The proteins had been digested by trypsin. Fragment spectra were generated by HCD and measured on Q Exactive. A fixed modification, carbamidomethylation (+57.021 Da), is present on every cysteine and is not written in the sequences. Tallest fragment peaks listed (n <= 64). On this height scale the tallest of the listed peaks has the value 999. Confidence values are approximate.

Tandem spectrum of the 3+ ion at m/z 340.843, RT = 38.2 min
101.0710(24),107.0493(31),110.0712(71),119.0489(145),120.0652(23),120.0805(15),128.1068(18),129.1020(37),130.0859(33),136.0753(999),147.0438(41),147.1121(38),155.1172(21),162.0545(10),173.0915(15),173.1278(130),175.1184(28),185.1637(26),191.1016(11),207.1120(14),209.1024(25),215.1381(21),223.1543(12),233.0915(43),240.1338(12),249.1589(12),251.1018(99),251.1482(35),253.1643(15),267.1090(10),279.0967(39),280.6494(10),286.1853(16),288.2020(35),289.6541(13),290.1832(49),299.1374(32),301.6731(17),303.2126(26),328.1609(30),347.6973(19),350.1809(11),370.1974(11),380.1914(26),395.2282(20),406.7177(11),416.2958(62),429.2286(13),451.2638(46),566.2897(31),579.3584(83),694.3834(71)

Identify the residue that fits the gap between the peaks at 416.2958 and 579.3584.
Gap 163.0626: tyrosine (Y), residue mass 163.0633.

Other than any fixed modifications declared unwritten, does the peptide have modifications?
None.

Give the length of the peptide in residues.
A total of 7 residues.

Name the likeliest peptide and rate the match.
YYDYLRK
Chance of being right: 99%

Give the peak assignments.
* 136.0753 = imm. Y
* 251.1018 = internal YD-CO
* 579.3584 = y(4)
* 694.3834 = y(5)
* 416.2958 = y(3)
* 290.1832 = y(4)^2
* 279.0967 = internal YD
* 147.1121 = y(1)
* 129.1020 = y(1)-H2O
* 130.0859 = y(1)-NH3
* 299.1374 = a(2)
* 303.2126 = y(2)
* 347.6973 = y(5)^2
* 286.1853 = y(2)-NH3
* 429.2286 = y(6)^2

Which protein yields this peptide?
Ribosomal 60S subunit protein L16A (DASC09_026570, A0AAV5QLA8, Saccharomycopsis crataegensis), residues 55 to 61.

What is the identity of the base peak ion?
The peak at m/z 136.0753 belongs to imm. Y, i.e. the immonium ion of tyrosine.

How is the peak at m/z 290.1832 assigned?
The m/z 290.1832 peak is y(4)^2, meaning the last 4 residues (YLRK), charge 2+.

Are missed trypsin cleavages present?
Missed cleavages: 1; C-terminal to R6.